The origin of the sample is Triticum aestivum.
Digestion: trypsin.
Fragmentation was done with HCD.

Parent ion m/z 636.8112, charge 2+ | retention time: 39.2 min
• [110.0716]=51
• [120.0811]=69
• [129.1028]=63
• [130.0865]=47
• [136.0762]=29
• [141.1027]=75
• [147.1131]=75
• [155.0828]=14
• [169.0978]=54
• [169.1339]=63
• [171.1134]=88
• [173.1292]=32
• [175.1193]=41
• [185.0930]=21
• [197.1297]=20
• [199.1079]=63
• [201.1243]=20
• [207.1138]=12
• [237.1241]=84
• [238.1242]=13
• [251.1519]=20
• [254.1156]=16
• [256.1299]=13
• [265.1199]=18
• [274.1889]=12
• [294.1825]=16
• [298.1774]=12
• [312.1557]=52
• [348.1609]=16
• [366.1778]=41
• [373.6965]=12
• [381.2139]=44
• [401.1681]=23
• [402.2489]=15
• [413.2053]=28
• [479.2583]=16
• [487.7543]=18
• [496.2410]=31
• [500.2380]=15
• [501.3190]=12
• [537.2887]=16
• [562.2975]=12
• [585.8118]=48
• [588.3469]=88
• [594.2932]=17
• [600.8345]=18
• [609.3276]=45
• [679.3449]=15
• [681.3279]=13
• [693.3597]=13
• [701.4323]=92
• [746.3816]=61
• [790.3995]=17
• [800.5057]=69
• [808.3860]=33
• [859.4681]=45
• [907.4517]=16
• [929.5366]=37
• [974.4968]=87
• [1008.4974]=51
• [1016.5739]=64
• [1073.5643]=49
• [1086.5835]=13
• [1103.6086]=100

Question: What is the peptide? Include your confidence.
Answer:
1) TYTVEEFEVR | 99%

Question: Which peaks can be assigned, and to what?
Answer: 175.1193 = y1 +R, 274.1889 = y2 +V, 679.3449 = y5 +EFE, 808.3860 = y6 +E, 907.4517 = y7 +V, 1008.4974 = y8 +T, 265.1199 = b2 +TY, 496.2410 = y8-NH3²⁺, 348.1609 = b3-H2O, 237.1241 = a2, 120.0811 = imm. F, 136.0762 = imm. Y
Probable co-eluting peptide: TPVDLHLDSFK (2+), giving 147.1131 = y1, 199.1079 = b2, 294.1825 = y2, 298.1774 = b3, 381.2139 = y3, 413.2053 = b4, 609.3276 = y5, 746.3816 = y6, 859.4681 = y7, 974.4968 = y8, 1073.5643 = y9